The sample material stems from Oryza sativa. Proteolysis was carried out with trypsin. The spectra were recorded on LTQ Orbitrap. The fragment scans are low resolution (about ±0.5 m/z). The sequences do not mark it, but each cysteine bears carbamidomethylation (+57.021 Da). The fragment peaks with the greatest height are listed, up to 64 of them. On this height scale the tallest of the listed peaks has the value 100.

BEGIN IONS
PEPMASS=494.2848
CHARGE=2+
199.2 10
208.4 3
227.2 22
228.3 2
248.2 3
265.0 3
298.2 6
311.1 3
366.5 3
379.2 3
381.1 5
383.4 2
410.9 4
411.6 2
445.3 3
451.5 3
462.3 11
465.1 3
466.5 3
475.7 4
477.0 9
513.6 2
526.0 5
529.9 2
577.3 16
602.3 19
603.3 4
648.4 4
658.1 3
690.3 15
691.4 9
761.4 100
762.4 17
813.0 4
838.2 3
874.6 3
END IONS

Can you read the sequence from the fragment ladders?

For precursor m/z 494.2848 and charge 2+: neutral mass 986.555 Da.

The y ions, taken from the C-terminus, build up from water plus a proton (19.018):
y(n) 462.3: +443.3 = residues left unassigned
y(n) 577.3: +115.0 = D
y(n) 690.3: +113.0 = L/I
y(n) 761.4: +71.1 = A
y(n) 874.6: +113.2 = L/I
Subtract the last y ion from the whole peptide (MH+): 113.0 = L/I

b series from the N-terminal end, starting value H+ (1.007):
b2 227.2: +226.2 = a gap (could be E + P, or L/I + L/I, in either order)
b3 298.2: +71.0 = A

Partial sequence: LLALD<443.3>. L stands for leucine or isoleucine, which have the same mass.

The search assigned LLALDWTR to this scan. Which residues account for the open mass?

Gap 443.3 -> WTR (443.228)
Whole peptide: calculated 986.555 Da, measured 986.555.

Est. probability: 99%
Fragment matches:
* 462.3 = y3
* 577.3 = y4
* 690.3 = y5
* 761.4 = y6
* 874.6 = y7
* 227.2 = b2
* 298.2 = b3
* 445.3 = y3-NH3
* 199.2 = a2
* 691.4 = y5+i
* 762.4 = y6+i